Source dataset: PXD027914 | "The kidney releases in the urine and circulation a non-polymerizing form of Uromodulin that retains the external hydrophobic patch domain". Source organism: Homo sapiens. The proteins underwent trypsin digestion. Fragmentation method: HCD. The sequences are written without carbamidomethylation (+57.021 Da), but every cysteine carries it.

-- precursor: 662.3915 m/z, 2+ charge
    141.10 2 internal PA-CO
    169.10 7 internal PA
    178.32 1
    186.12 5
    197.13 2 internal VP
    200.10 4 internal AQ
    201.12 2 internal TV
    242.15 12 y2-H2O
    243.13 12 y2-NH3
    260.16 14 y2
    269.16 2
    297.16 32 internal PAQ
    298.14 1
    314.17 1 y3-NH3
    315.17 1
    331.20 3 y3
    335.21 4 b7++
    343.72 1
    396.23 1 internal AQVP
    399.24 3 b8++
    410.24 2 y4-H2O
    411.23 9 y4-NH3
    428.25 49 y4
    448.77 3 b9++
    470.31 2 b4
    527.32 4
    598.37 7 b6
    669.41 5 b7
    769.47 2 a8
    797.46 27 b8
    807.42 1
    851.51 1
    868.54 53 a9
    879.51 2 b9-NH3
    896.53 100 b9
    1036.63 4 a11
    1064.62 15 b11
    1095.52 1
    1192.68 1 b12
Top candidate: RLTVGAAQVPAQL (75%) / RLTVAGAQVPAQL (25%)
The peaks leave doubt about the order of one residue pair.
Observed mass: 1322.768 Da